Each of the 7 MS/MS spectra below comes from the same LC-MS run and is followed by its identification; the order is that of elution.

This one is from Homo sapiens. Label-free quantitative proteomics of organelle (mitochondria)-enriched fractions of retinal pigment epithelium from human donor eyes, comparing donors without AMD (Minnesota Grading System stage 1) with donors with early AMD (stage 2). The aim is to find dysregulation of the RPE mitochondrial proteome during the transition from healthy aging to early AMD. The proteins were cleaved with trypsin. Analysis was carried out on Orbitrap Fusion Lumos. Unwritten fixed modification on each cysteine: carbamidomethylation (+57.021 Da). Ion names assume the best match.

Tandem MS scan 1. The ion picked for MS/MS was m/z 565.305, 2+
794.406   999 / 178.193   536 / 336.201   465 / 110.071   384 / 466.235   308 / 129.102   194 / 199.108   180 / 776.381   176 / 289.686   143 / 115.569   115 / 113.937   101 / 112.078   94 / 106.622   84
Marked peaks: 794.41 -> y6, 466.24 -> y7^2, 336.20 -> b3, 129.10 -> y1-H2O, 110.07 -> H immonium
Likeliest peptide: VVHPHRPCK
Conf.: 0.90
Other contenders: none in contention
Explained intensity: 62% | Protein: Unconventional myosin-Ic (MYO1C, O00159) | Order taken from the database: P4-K9

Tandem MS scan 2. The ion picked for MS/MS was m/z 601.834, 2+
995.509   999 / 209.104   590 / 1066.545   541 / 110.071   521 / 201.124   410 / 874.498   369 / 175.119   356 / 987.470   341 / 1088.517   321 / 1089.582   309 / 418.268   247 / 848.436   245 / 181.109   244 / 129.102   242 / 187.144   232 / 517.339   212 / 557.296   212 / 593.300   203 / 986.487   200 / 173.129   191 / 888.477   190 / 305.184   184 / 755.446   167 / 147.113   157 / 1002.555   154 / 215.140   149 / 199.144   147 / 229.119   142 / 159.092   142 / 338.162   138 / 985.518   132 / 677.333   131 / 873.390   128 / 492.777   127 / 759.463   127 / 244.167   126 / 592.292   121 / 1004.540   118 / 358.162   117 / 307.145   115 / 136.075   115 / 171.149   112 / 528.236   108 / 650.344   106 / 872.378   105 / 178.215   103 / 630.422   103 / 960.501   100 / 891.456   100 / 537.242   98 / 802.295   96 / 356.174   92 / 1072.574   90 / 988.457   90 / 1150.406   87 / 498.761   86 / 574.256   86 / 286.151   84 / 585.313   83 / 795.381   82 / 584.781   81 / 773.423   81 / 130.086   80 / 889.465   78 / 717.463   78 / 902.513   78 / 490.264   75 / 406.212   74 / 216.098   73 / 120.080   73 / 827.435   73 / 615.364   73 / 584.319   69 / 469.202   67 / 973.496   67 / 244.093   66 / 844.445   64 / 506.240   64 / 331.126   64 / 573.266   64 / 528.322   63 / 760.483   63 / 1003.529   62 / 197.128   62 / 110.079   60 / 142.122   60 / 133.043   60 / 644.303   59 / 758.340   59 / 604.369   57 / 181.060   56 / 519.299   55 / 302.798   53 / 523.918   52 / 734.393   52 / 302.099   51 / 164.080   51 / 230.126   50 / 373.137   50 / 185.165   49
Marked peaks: 147.11 -> y1, 305.18 -> y3, 418.27 -> y4, 517.34 -> y5, 630.42 -> y6, 759.46 -> y7, 874.50 -> y8, 1002.56 -> y9, 1089.58 -> y10, 201.12 -> b2, 573.27 -> b5, 129.10 -> y1-H2O, 130.09 -> y1-NH3, 985.52 -> y9-NH3, 492.78 -> y9-H2O^2, 1072.57 -> y10-NH3, 173.13 -> a2
Likeliest peptide: LSQDEIVLGTK
Conf.: 0.99
Other contenders: none in contention
Explained intensity: 22% | Protein: Kinesin light chain 2 (KLC2, Q9H0B6) | Order taken from the database: G9-T10
Probably co-isolated: HAFNMLISDR, 2+, precursor 602.30. Ions: 175.12 -> y1, 209.10 -> b2, 356.17 -> b3, 490.26 -> y4, 734.39 -> y6, 848.44 -> y7, 995.51 -> y8, 1066.55 -> y9

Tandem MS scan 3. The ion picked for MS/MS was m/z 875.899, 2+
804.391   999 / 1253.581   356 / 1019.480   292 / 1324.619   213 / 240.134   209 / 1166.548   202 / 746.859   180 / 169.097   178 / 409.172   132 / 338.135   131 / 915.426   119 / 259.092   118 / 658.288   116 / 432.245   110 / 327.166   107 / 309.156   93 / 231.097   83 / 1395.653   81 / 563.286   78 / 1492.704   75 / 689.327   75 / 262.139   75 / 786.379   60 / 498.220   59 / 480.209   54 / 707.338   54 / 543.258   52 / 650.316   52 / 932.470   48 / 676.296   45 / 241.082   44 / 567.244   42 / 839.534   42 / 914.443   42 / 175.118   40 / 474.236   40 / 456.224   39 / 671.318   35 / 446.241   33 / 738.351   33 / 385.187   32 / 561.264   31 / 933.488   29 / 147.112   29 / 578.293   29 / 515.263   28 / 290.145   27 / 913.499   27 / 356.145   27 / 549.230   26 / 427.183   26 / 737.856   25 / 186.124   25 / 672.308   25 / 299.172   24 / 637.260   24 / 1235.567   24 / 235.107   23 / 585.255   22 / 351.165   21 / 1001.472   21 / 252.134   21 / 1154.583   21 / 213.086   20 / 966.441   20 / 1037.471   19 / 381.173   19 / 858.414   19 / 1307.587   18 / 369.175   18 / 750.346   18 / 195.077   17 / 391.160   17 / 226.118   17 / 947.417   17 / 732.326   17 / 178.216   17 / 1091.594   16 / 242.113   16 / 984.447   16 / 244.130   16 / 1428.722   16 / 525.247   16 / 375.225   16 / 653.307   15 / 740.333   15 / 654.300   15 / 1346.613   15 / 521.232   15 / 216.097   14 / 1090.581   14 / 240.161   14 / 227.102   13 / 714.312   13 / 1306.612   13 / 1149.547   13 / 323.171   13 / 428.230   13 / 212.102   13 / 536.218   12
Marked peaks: 147.11 -> y1, 536.22 -> y4, 637.26 -> y5, 750.35 -> y6, 1037.47 -> y8, 740.33 -> y12^2, 1001.47 -> b9, 244.13 -> y2-NH3, 732.33 -> y6-H2O, 1019.48 -> y8-H2O
Likeliest peptide: LASPSEETWITCDNK
Conf.: 0.90
Other contenders: none in contention
Explained intensity: 8% | Protein: Scavenger receptor cysteine-rich type 1 protein M130 (CD163, Q86VB7) | Order taken from the database: L1-S3, P4-E7, T8-W9, C12-N14

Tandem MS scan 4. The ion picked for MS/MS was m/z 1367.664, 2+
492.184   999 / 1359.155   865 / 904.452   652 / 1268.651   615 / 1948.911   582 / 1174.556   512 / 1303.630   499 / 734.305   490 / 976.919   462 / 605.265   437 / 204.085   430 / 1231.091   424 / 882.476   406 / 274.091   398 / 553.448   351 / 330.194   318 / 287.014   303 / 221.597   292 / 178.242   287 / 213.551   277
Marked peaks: 904.45 -> y7, 1268.65 -> y10, 492.18 -> b4, 605.27 -> b5, 734.31 -> b6, 1303.63 -> b11, 1359.16 -> precursor-NH3^2
Likeliest peptide: [Gln->pyro-Glu]-QHDQLEAQKLEYHQVIQQMEQK
Conf.: 0.90
Other contenders: none in contention
Explained intensity: 47% | Protein: Nucleobindin-2 (NUCB2, P80303) | Order taken from the database: Q1-Q4, A7-E11, H13-V15, I16-K22

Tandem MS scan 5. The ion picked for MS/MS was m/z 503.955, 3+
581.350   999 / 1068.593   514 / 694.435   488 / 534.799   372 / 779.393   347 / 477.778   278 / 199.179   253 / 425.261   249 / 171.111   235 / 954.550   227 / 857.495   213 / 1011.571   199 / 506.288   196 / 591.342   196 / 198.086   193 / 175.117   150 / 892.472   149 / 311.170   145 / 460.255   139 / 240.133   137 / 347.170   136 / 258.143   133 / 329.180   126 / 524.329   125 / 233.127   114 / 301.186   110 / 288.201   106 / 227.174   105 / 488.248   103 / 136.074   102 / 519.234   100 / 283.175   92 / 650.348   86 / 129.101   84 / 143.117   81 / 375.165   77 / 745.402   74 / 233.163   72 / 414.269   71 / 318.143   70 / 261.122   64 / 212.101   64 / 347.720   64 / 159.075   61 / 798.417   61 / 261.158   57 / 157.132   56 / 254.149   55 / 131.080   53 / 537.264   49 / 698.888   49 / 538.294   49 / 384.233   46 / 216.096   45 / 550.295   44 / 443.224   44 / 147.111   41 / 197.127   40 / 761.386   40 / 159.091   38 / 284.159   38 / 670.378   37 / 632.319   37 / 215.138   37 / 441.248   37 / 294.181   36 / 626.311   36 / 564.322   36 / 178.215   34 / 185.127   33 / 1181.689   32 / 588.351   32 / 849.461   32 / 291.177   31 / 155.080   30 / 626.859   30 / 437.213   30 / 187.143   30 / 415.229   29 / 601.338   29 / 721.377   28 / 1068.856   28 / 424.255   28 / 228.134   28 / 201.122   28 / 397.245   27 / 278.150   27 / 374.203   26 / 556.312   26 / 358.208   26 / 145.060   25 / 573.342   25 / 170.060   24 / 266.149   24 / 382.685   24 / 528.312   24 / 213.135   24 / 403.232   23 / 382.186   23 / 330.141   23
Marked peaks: 175.12 -> y1, 288.20 -> y2, 425.26 -> y3, 213.14 -> y3^2, 524.33 -> y4, 581.35 -> y5, 291.18 -> y5^2, 694.44 -> y6, 347.72 -> y6^2, 857.50 -> y7, 954.55 -> y8, 477.78 -> y8^2, 1011.57 -> y9, 506.29 -> y9^2, 1068.59 -> y10, 534.80 -> y10^2, 1181.69 -> y11, 591.34 -> y11^2, 626.86 -> y12^2, 670.38 -> y13^2, 698.89 -> y14^2, 171.11 -> b2, 258.14 -> b3, 329.18 -> b4, 556.31 -> b7, 564.32 -> y5-NH3, 240.13 -> b3-H2O, 311.17 -> b4-H2O, 424.26 -> b5-H2O, 538.29 -> b7-H2O, 798.42 -> b9-H2O, 143.12 -> a2, 301.19 -> a4, 528.31 -> a7, 131.08 -> SA-CO internal, 145.06 -> GS internal, 155.08 -> GP internal, 157.13 -> AL-CO internal, 159.08 -> SA internal, 185.13 -> AL internal, 198.09 -> GSA-H2O internal, 212.10 -> GGP internal, 216.10 -> GSA internal, 228.13 -> LGG internal, 233.13 -> PY-CO internal, 261.12 -> PY internal, 318.14 -> GPY internal, 374.20 -> PYL internal, 375.17 -> GGPY internal, 136.07 -> Y immonium
Likeliest peptide: LGSALGGPYLGVHLR
Conf.: 0.99
Other contenders: none in contention
Explained intensity: 69% | Protein: GDP-fucose protein O-fucosyltransferase 2 (POFUT2, Q9Y2G5) | Order taken from the database: none

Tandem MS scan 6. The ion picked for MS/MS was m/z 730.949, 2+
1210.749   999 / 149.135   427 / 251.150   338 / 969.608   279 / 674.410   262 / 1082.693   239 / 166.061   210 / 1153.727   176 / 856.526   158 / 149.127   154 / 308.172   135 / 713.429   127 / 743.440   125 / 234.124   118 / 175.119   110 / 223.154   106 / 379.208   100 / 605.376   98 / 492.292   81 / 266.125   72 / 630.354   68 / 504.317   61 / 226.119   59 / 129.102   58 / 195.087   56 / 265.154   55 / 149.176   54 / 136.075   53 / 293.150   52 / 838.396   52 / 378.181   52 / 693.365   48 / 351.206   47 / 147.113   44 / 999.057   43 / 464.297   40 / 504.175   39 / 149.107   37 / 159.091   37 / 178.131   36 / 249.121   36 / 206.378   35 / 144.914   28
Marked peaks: 175.12 -> y1, 630.35 -> y5, 743.44 -> y6, 856.53 -> y7, 969.61 -> y8, 1082.69 -> y9, 1153.73 -> y10, 1210.75 -> y11, 674.41 -> y12^2, 251.15 -> b2, 308.17 -> b3, 379.21 -> b4, 492.29 -> b5, 605.38 -> b6, 223.15 -> a2, 464.30 -> a5, 195.09 -> HG internal, 266.13 -> HGA internal
Likeliest peptide: IHGALLILNELVR
Conf.: 0.99
Other contenders: none in contention
Explained intensity: 64% | Protein: Serine/threonine-protein kinase mTOR (MTOR, P42345) | Order taken from the database: N9-V12

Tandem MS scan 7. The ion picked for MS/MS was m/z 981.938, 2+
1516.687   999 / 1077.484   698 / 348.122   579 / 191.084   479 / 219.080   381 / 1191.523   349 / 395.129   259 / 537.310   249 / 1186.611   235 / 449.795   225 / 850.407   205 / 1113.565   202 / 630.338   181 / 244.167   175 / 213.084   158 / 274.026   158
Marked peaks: 1077.48 -> y8, 1191.52 -> y9, 1516.69 -> y12, 219.08 -> b2, 348.12 -> b3, 191.08 -> a2
Likeliest peptide: SMEVPDLNPFTCYSFR
Conf.: 0.90
Other contenders: none in contention
Explained intensity: 63% | Protein: Protein sidekick-2 (SDK2, Q58EX2) | Order taken from the database: S1-M2, P5-L7, P9-R16